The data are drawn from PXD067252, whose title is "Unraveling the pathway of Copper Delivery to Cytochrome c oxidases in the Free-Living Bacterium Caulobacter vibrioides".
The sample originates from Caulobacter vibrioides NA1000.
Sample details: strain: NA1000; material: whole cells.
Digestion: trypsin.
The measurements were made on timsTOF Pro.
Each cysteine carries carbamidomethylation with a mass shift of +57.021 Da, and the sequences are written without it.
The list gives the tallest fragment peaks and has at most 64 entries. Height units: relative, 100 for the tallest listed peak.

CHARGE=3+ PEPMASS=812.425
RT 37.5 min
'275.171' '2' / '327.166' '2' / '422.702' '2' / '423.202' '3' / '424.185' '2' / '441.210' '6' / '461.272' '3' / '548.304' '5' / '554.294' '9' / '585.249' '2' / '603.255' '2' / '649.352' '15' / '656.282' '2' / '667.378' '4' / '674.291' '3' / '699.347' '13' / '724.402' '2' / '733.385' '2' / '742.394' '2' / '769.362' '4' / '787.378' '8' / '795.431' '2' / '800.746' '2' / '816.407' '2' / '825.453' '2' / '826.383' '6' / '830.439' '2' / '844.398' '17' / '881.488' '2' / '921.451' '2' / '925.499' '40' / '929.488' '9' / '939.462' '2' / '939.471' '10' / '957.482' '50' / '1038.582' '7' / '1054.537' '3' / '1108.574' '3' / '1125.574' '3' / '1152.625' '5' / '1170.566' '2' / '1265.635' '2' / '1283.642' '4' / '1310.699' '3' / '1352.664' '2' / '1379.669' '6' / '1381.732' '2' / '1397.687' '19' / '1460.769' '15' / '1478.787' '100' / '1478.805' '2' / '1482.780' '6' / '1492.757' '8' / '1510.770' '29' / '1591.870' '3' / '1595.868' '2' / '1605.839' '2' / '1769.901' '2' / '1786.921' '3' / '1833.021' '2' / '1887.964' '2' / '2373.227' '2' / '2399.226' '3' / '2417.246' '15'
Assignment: EKNCAALGIPAGTNIIYTSSVAGK - secure
Modified residues: only the fixed ones
Share of listed intensity explained: 88%
Protein's organism: Caulobacter vibrioides
Measured neutral mass: 2434.253 Da
Stretches of unproven order: E1-A5, G12-T13, I16-Y17, S20-V21, A22-K24
Ions assigned:
275.171 y3
461.272 y5
548.304 y6
649.352 y7
925.499 y9
1038.582 y10
1152.625 y11
1310.699 y13
1381.732 y14
1478.787 y15
1591.870 y16
881.488 y18(2+)
1833.021 y19
603.255 b5
674.291 b6
787.378 b7
844.398 b8
422.702 b8(2+)
957.482 b9
1054.537 b10
1125.574 b11
1283.642 b13
1397.687 b14
699.347 b14(2+)
1510.770 b15
1786.921 b17
1887.964 b18
1460.769 y15-18
585.249 b5-18
656.282 b6-18
769.362 b7-18
826.383 b8-18
939.471 b9-18
1265.635 b13-18
1379.669 b14-18
1492.757 b15-18
1605.839 b16-18
1769.901 b17-17
816.407 a8
929.488 a9
1482.780 a15
327.166 int. PAGT
441.210 int. PAGTN
554.294 int. PAGTNI